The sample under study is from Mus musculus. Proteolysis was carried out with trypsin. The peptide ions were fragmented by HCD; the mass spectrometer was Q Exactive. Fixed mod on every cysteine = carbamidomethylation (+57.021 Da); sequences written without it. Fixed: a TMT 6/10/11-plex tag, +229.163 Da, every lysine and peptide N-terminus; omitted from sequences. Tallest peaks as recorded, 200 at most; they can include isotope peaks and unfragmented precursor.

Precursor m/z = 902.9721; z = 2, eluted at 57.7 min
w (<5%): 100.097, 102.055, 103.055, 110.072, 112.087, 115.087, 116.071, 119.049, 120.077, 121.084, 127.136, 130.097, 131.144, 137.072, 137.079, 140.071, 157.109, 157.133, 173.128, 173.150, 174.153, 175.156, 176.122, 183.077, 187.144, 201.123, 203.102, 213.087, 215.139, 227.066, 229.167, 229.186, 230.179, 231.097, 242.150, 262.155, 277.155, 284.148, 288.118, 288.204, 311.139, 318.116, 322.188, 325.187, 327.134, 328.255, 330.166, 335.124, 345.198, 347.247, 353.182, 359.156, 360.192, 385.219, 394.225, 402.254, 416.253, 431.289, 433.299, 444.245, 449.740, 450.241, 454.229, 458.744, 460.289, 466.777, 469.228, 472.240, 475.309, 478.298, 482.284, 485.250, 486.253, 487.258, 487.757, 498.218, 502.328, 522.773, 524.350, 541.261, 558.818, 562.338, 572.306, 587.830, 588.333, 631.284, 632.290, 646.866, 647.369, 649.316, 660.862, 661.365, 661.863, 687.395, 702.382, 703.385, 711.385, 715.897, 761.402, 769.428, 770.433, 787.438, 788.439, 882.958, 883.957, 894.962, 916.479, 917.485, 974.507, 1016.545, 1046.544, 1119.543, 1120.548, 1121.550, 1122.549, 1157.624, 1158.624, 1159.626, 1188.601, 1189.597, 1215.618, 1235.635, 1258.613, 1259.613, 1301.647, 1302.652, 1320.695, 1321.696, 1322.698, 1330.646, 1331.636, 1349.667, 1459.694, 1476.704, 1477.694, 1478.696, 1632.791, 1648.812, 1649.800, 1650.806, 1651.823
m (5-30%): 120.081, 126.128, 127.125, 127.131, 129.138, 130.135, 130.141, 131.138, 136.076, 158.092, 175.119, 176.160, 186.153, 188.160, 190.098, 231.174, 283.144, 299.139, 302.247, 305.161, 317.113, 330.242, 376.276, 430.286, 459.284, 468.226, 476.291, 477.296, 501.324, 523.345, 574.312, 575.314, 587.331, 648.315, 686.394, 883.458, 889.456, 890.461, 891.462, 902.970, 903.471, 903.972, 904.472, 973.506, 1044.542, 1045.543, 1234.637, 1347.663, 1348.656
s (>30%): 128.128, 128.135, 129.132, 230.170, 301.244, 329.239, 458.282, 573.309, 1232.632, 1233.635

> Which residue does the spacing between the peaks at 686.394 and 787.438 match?
Measured gap 101.044 versus residue mass 101.048: a match to threonine (T).

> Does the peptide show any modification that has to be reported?
Yes. On the peptide: deamidation on N3.

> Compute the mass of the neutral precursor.
Take the m/z, subtract 1.00728, multiply what remains by 2, and you get 1803.930 Da.

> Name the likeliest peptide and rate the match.
VEN(+0.98)LTEGAIYYFR - 99%

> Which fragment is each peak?
imm(E) 102.055; imm(R-NH3) 112.087; imm(F) 120.081; imm(F) isotope 121.084; reporter 126.128; reporter 127.125; reporter 127.131; reporter 127.136; reporter 128.128; reporter 128.135; reporter 129.132; reporter 129.138; reporter 130.135; reporter 130.141; reporter 131.138; reporter 131.144; imm(Y) 136.076; imm(Y) isotope 137.079; y1-H2O 157.109; y1-NH3 158.092; y1 175.119; y1 isotope 176.122; internal LT-CO 187.144; internal TE-CO 203.102; internal TE-H2O 213.087; internal LT 215.139; cleaved tag 230.170; internal TE 231.097; cleaved tag isotope 231.174; internal GAI 242.150; internal IY 277.155; internal YF-CO 283.144; internal YF-CO isotope 284.148; internal TEG 288.118; internal YY-CO 299.139; a1 301.244; a1 isotope 302.247; y2-NH3 305.161; internal YF 311.139; y2 322.188; internal YY 327.134; b1 329.239; internal N(+0.98)LT 330.166; b1 isotope 330.242; internal TEGA 359.156; a2 430.286; a2 isotope 431.289; b2 458.282; b2 isotope 459.284; b2 2nd isotope 460.289; y3-NH3 468.226; y3-NH3 isotope 469.228; y3 485.250; y3 isotope 486.253; b3 573.309; b3 isotope 574.312; b3 2nd isotope 575.314; y4-NH3 631.284; y4-NH3 isotope 632.290; y4 648.315; y4 isotope 649.316; b4 686.394; b4 isotope 687.395; y5 761.402; b5-H2O 769.428; b5 787.438; b5 isotope 788.439; y7 889.456; y7 isotope 890.461; y7 2nd isotope 891.462; parent^2 902.970; parent^2 isotope 903.471; parent^2 2nd isotope 903.972; parent^2 3rd isotope 904.472; b6 916.479; b6 isotope 917.485; b7 973.506; b7 isotope 974.507; a8 1016.545; b8 1044.542; b8 isotope 1045.543; b8 2nd isotope 1046.544; y9 1119.543; y9 isotope 1120.548; b9 1157.624; b9 isotope 1158.624; b9 2nd isotope 1159.626; y10 1232.632; y10 isotope 1233.635; y10 2nd isotope 1234.637; y10 3rd isotope 1235.635; b10 1320.695; b10 isotope 1321.696; b10 2nd isotope 1322.698; y11 1347.663; y11 isotope 1348.656; y11 2nd isotope 1349.667; y12 1476.704

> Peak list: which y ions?
y1, y2, y3, y4, y5, y7, y9, y10, y11 and y12.

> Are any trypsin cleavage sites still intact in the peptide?
No.